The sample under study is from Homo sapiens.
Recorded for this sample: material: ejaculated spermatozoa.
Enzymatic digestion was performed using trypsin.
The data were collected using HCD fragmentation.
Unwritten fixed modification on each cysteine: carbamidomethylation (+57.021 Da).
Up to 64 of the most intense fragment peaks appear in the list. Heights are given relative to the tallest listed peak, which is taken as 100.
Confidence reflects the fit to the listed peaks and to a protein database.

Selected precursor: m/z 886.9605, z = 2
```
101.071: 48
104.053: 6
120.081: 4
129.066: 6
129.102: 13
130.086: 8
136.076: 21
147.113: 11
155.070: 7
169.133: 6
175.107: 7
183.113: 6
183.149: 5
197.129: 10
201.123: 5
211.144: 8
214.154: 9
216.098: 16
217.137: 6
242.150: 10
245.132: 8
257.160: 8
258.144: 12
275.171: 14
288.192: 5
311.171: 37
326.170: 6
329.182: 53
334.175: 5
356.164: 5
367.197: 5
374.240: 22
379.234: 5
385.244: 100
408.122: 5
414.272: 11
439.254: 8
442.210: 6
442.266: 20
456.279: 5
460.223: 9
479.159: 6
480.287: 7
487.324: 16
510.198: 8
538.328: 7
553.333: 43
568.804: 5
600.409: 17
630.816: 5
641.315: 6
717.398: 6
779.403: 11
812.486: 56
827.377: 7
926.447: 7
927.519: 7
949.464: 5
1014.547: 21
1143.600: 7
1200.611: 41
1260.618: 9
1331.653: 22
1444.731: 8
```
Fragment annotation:
147.113 y1 +K
275.171 y2 +Q
374.240 y3 +V
487.324 y4 +L
600.409 y5 +L
812.486 y7 +PD
927.519 y8 +D
1014.547 y9 +S
1200.611 y11 +GE
1331.653 y12 +M
1444.731 y13 +L
201.123 b2 +LS
329.182 b3 +Q
442.266 b4 +L
129.102 y1-18
130.086 y1-17
257.160 y2-18
258.144 y2-17
183.113 b2-18
311.171 b3-18
414.272 a4
214.154 QL-28 internal
216.098 SQ internal
217.137 LM-28 internal
242.150 QL internal
245.132 LM internal
326.170 PDL internal
439.254 PDLL internal
460.223 SQLM internal
101.071 Imm-Q
104.053 Imm-M
Putative peptide: LSQLMGESDPDLLVQK
Match probability: 99%
Lower-ranked matches: n/a
Modified residues: none | Theoretical neutral mass: 1771.9026 Da | Precursor mass error: +2.2 ppm | Protein: Outer dynein arm-docking complex subunit 1 (ODAD1, Q96M63) | Position in protein: 274-289 | Organism: Homo sapiens | Residues the ladder does not order: L1-S2, G6-E7, P10-D11